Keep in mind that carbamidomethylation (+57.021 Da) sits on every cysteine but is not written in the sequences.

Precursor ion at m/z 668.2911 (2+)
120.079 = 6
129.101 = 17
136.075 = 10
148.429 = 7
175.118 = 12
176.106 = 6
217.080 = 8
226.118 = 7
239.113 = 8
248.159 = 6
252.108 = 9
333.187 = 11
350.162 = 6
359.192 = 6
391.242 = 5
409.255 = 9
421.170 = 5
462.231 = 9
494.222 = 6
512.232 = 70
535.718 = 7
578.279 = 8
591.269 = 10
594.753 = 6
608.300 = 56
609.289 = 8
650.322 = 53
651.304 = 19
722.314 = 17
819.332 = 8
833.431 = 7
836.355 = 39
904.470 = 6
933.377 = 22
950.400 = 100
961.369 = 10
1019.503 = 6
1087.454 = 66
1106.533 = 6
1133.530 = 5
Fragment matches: 175.118 = y1 +R, 333.187 = y3 +AS, 462.231 = y4 +E, 591.269 = y5 +E, 722.314 = y6 +M, 836.355 = y7 +N, 950.400 = y8 +N, 1087.454 = y9 +H, 594.753 = y10++ +T, 819.332 = y7-NH3, 933.377 = y8-NH3, 535.718 = y9-NH3++, 239.113 = int. TH, 252.108 = int. HN, 120.079 = F immonium
Match: FTHNNMEEASR - confident
PTMs: none; Precursor mass error: +0.2 ppm; Explained intensity: 49%; Backbone bonds with an ion: 9 of 10; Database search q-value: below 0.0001; Order not shown by the fragments: A9-S10

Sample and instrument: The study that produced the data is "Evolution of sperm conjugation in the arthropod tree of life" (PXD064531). Sample conditions: organism: Cuerna striata; material: spermatostyles (pooled from several males); extract: SDS-PAGE gel slice, in-gel tryptic digest; fraction: gel slice 3. The proteins were cleaved with trypsin. Analysis was carried out on Orbitrap Fusion Lumos.